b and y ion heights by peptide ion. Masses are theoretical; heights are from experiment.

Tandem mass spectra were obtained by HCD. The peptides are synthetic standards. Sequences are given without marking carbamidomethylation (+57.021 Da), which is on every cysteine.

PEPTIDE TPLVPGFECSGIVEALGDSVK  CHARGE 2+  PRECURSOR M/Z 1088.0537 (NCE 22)
147.113 1 y1
199.108 3 b2
246.181 1 y2
312.192 37 b3
333.213 3 y3
411.260 100 b4
448.240 1 y4
505.262 5 y5
508.313 2 b5
565.334 1 b6
618.346 2 y6
689.383 3 y7
712.403 3 b7
818.425 3 y8
841.445 2 b8
882.927 94 y17²⁺
917.494 3 y9
932.461 13 y18²⁺
989.004 3 y19²⁺
1001.476 1 b9
1030.578 1 y10
1037.530 3 y20²⁺
1174.631 1 y12
1258.614 1 b12
1334.662 3 y13
1357.682 2 b13
1463.705 4 y14
1486.725 1 b14
1557.762 1 b15
1610.773 1 y15
1667.795 2 y16
1670.846 1 b16
1764.847 61 y17
1842.894 1 b18
1863.916 1 y18

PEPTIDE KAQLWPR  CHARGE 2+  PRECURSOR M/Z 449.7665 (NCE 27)
175.119 5 y1
200.139 9 b2
272.172 20 y2
314.184 1 b5²⁺
328.198 5 b3
350.200 1 y5²⁺
458.251 28 y3
571.335 32 y4
627.361 6 b5
699.394 62 y5
724.414 1 b6
770.431 100 y6

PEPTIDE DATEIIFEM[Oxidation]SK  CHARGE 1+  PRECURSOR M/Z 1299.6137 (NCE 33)
147.113 4 y1
187.071 3 b2
234.145 7 y2
288.119 13 b3
381.180 44 y3
417.162 89 b4
510.223 36 y4
530.246 100 b5
643.330 37 b6
657.291 64 y5
770.375 27 y6
790.398 13 b7
883.459 9 y7
919.441 13 b8
1012.502 3 y8